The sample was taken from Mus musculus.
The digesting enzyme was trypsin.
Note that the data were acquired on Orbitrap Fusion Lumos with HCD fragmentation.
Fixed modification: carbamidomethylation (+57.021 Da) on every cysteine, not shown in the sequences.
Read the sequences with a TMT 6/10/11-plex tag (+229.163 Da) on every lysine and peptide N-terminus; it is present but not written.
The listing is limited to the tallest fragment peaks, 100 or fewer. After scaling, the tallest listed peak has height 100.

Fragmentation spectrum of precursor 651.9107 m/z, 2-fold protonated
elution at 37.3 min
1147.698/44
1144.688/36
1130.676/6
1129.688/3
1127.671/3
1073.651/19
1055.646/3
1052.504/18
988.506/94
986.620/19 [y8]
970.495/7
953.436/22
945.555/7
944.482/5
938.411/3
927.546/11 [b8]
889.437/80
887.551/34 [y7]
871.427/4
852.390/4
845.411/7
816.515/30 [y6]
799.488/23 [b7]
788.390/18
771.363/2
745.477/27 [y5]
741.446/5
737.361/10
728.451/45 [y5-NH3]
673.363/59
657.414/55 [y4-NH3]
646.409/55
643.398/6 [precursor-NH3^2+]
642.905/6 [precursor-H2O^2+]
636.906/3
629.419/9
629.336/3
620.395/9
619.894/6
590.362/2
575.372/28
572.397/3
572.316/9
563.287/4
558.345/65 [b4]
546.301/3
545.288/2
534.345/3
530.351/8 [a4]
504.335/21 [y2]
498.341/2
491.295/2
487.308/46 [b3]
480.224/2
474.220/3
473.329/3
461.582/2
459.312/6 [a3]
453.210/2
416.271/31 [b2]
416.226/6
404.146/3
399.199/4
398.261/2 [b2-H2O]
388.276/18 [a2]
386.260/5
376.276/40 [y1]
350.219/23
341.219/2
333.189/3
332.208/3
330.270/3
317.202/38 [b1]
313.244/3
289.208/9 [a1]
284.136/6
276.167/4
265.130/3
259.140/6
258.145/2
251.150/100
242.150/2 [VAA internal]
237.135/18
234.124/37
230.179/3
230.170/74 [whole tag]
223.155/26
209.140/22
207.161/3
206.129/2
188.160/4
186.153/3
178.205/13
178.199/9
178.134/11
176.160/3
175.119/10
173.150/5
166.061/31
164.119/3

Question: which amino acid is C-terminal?
Residue: lysine (K).

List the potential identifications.
SVAAALGQK
Reliability: 99%

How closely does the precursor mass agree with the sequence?
The computed m/z is 651.9109; the error is therefore -0.3 ppm.

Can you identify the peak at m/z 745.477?
Peak m/z 745.477 -> y5: the last 5 residues (ALGQK), charge 1+.